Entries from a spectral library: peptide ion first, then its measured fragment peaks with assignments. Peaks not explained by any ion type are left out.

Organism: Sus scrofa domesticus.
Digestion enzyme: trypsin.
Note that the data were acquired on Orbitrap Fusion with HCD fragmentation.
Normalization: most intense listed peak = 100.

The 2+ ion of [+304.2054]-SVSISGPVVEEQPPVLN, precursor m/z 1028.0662
(133.061, 4) <y1>;(167.117, 3) <int. PP-CO>;(169.134, 22) <int. PV-CO>
(195.113, 13) <int. PP>;(197.129, 15) <int. PV>;(201.124, 4) <int. SI>
(229.118, 7) <y2-NH3>;(240.098, 3) <int. EQ-H2O>;(241.081, 5) <int. EE-H2O>
(246.145, 10) <y2>;(258.108, 3) <int. EQ>;(259.092, 3) <int. EE>
(294.181, 39) <int. PPV>;(310.213, 9) <int. PVL>;(392.241, 16) <b1>
(407.265, 29) <int. PPVL>;(442.267, 13) <y4>;(463.322, 4) <a2>
(473.299, 7) <b2-H2O>;(491.310, 16) <b2>;(522.292, 23) <y5-NH3>
(539.319, 100) <y5>;(560.333, 12) <b3-H2O>;(578.341, 24) <b3>
(663.432, 6) <a4>;(673.415, 11) <b4-H2O>;(691.425, 22) <b4>
(760.450, 11) <b5-H2O>;(778.458, 18) <b5>;(817.473, 8) <b6-H2O>
(835.480, 22) <b6>;(932.531, 3) <b7>;(1003.603, 11) <a8>
(1031.599, 27) <b8>;(1102.679, 5) <a9>;(1130.669, 16) <b9>
(1259.713, 9) <b10>;(1388.759, 7) <b11>;(1516.815, 8) <b12>
Estimated probability: 99%

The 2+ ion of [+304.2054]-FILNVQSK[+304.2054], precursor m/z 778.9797
(186.124, 5) <int. NV-CO>;(214.120, 4) <int. NV>;(228.135, 7) <int. LN>
(327.204, 3) <int. LNV>;(341.219, 4) <int. ILN>;(424.281, 23) <a1>
(451.318, 31) <y1>;(452.275, 100) <b1>;(537.365, 13) <a2>
(538.347, 25) <y2>;(565.361, 48) <b2>;(648.394, 5) <y3-H2O>
(649.378, 9) <y3-NH3>;(666.406, 13) <y3>;(678.445, 22) <b3>
(764.493, 4) <a4>;(765.475, 9) <y4>;(792.488, 39) <b4>
(863.564, 5) <a5>;(879.515, 15) <y5>;(891.559, 16) <b5>
(992.602, 16) <y6>;(1002.579, 3) <b6-NH3>;(1019.617, 7) <b6>
(1088.646, 2) <b7-H2O>;(1105.686, 12) <y7>
Estimated probability: 99%

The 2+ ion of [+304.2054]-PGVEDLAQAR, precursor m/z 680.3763
(158.093, 12) <y1-NH3>;(175.119, 67) <y1>;(246.154, 10) <y2>
(337.186, 8) <y6++>;(374.217, 9) <y3>;(445.254, 12) <y4>
(459.283, 7) <b2>;(558.338, 100) <y5>;(673.364, 25) <y6>
(784.393, 75) <y7-H2O>;(802.409, 30) <b5>;(901.469, 34) <y8>
(940.482, 35) <y9-H2O>;(958.494, 12) <y9>
Estimated probability: 99%

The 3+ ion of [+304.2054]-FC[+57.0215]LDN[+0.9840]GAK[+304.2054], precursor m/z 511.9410
(129.066, 2) <int. GA>;(133.043, 46) <Imm-C(cam)>;(145.061, 8) <int. N[+0.9840]G-CO>
(173.056, 10) <int. N[+0.9840]G>;(201.124, 2) <int. LD-CO>;(226.161, 4) <y1++>
(229.119, 5) <int. LD>;(231.061, 3) <int. DN[+0.9840]>;(246.127, 19) <int. C[+57.0215]L-CO>
(261.679, 3) <y2++>;(274.123, 5) <int. C[+57.0215]L>;(288.083, 3) <int. DN[+0.9840]G>
(389.149, 11) <int. C[+57.0215]LD>;(424.282, 23) <a1>;(451.315, 77) <y1>
(452.273, 100) <b1>;(522.350, 19) <y2>;(579.372, 32) <y3>
(584.313, 22) <a2>;(612.307, 46) <b2>;(676.390, 3) <y4-H2O>
(677.382, 3) <y4-NH3>;(694.400, 20) <y4>;(697.397, 5) <a3>
(725.394, 5) <b3>;(791.417, 5) <y5-H2O>;(809.428, 11) <y5>
(840.419, 14) <b4>;(984.470, 2) <a6>;(1012.469, 3) <b6>
Estimated probability: 99%